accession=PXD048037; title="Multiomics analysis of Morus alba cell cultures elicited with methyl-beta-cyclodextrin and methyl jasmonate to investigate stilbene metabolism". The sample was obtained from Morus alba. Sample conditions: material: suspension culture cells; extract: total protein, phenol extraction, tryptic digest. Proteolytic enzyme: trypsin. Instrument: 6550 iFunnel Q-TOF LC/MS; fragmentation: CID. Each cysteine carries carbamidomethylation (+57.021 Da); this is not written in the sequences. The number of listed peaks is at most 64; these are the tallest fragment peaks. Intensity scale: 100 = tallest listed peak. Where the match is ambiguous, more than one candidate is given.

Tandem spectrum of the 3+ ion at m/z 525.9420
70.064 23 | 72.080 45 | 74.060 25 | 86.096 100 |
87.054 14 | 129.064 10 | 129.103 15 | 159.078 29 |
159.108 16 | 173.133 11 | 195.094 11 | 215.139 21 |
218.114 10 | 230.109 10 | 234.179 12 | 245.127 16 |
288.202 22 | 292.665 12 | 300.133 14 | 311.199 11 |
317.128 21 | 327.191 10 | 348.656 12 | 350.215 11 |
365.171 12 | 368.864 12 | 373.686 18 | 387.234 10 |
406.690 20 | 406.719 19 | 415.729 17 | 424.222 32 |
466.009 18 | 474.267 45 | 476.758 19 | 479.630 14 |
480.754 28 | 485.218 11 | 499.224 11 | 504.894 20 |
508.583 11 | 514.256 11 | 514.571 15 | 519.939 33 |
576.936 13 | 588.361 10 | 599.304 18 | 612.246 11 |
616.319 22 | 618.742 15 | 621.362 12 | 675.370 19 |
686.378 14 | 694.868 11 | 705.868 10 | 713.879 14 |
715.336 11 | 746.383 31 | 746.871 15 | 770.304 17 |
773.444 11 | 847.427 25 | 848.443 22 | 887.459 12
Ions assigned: 72.080 = Imm-V; 74.060 = Imm-T; 86.096 = Imm-L/I; 159.078 = int TG; 215.139 = int LT; 288.202 = y2; 292.665 = y5-H2O++; 317.128 = b3; 373.686 = y7++; 424.222 = y8++; 474.267 = y4; 480.754 = y9++; 499.224 = b5-H2O; 519.939 = parent-H2O+++; 616.319 = b6; 713.879 = y14-H2O++; 746.383 = y7; 847.427 = y8; 887.459 = b9
Assignment: MGQLSVLTGSQGEIR
Confidence: 99%
Mods: none
Chemical formula: C65H114N20O23S
Theoretical neutral mass: 1574.8086 Da
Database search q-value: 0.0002
Precursor neutral mass: 1574.804 Da
Stretches of unproven order: M1-Q3, L4-V6, S10-Q11, G12-E13, I14-R15